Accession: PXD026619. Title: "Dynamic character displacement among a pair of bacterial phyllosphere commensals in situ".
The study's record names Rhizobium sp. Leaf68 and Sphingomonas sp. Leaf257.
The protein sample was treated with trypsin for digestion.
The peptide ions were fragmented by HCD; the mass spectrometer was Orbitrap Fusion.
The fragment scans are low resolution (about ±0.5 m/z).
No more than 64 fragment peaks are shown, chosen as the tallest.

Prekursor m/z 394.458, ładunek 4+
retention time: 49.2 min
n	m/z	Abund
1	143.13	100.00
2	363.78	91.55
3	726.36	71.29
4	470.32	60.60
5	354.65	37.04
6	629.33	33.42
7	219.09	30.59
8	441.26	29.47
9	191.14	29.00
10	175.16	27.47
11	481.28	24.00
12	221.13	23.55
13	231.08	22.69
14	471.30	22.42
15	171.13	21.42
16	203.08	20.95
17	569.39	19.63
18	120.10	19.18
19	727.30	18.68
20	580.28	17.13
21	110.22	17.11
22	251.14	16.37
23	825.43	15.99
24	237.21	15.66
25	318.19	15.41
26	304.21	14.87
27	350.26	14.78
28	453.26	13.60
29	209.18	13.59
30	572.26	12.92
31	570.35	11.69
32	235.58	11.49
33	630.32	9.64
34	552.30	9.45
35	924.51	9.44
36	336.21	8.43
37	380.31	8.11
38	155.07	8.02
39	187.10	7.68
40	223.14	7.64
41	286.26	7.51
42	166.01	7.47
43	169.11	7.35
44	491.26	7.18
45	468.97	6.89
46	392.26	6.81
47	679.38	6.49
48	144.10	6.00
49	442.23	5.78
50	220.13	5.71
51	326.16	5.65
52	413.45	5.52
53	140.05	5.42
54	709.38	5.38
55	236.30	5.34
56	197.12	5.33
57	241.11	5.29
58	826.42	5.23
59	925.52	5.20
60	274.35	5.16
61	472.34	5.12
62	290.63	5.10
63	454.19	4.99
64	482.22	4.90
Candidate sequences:
1. GLTELHVVPGMHER (confidence 0.99)
Modifications: none
Chemical formula: C68H111N21O20S
Monoisotopic mass: 1573.8035 Da
Share of listed intensity explained: 52%
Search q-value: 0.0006
Observed mass: 1573.803 Da
Stretches of unproven order: G1-L2, T3-L5
Labelled peaks: 175.16 y(1), 304.21 y(2), 441.26 y(3), 221.13 y(3)^2, 572.26 y(4), 629.33 y(5), 726.36 y(6), 363.78 y(6)^2, 825.43 y(7), 413.45 y(7)^2, 924.51 y(8), 354.65 y(9)^3, 171.13 b(2), 326.16 b(6)^2, 286.26 y(2)-H2O, 709.38 y(6)-NH3, 143.13 a(2), 110.22 Imm-H, 442.23 y(3) iso1, 630.32 y(5) iso1, 727.30 y(6) iso1, 826.42 y(7) iso1, 925.52 y(8) iso1